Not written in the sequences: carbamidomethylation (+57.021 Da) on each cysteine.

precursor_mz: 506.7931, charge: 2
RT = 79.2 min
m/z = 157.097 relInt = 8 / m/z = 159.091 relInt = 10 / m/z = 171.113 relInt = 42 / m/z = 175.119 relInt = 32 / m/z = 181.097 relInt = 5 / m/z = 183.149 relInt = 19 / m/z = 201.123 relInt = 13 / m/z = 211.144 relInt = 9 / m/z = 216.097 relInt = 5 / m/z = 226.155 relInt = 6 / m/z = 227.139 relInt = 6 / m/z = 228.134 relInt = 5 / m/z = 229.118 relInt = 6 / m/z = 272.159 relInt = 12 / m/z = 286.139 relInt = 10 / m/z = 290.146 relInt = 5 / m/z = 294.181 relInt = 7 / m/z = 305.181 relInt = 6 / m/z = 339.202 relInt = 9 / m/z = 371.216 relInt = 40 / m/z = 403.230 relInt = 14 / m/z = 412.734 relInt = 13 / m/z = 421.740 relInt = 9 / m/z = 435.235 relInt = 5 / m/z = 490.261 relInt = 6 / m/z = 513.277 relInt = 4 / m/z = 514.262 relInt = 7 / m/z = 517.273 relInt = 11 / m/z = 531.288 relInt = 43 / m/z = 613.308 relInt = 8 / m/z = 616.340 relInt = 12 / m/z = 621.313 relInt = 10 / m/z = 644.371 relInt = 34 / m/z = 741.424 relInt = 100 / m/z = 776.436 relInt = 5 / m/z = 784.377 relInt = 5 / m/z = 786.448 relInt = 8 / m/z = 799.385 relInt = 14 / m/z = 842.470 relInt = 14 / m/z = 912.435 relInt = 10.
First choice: GLTPLQLDR
Match confidence: 99%
Mods: none; Calculated monoisotopic mass: 1011.5713 Da; Precursor error: +0.3 ppm; Bond coverage: 7 of 8; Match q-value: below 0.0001; Organism: Ruegeria pomeroyi; Measured neutral mass: 1011.572 Da
Peak annotations:
171.113	b_2
175.119	y_1
183.149	internal PL-CO
201.123	internal LD-CO
211.144	internal PL
229.118	internal LD
272.159	b_3
290.146	y_2
339.202	internal PLQ
371.216	y_6++
403.230	y_3
412.734	y_7-H2O++
421.740	y_7++
513.277	y_4-H2O
514.262	y_4-NH3
531.288	y_4
644.371	y_5
741.424	y_6
842.470	y_7
Apparently also in the isolation window: VGAYWYPR, 2+, precursor 506.26. Ions: b_2 157.097, b_3 228.134, y_3 435.235, y_4 621.313, y_5 784.377, y_7 912.435

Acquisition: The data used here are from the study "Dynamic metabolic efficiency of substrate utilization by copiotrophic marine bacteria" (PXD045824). Species listed for the study: Alteromonas macleodii and Ruegeria pomeroyi DSS-3. Digestion protease: trypsin. Acquisition instrument: Orbitrap Fusion.